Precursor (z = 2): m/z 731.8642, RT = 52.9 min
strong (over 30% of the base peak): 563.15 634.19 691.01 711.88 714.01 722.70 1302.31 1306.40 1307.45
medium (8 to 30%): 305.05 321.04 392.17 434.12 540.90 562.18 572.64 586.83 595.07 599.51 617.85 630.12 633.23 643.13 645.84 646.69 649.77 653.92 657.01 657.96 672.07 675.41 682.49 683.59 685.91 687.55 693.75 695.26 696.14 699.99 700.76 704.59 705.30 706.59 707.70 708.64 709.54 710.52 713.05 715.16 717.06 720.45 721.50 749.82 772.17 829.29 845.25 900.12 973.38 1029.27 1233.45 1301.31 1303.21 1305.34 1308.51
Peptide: [TMTpro]-EEAGPGGAGGGGSR 0.99
Mods: a TMTpro tag on the N-terminus | Molecular formula: C52[13C]7H96N18[15N]2O23 | Calculated monoisotopic mass: 1461.7133 Da | Precursor error: +0.4 ppm | Protein's organism: Homo sapiens | Precursor neutral mass: 1461.714 Da
Fragment ions:
* 722.70 = prec-H2O++
* 563.15 = b(2)+
* 691.01 = b(4)+
* 634.19 = b(3)+
* 829.29 = y(11)+
* 1029.27 = y(13)+
* 772.17 = y(10)+
* 973.38 = b(8)+
* 434.12 = b(1)+
* 845.25 = b(6)+

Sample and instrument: The sample under study is from Homo sapiens. Recorded for this sample: strain: THP-1; material: cells, anti-FLAG immunoprecipitate; treatment: anti-FLAG pull-down; mixed bait: parental, FLAG-KANSL2, FLAG-KANSL3, FLAG-KAT8. The peptides result from digestion with trypsin. Which instrument and fragmentation? Orbitrap Fusion Lumos and CID. Fragments were measured at unit resolution, so match them within 0.5 m/z.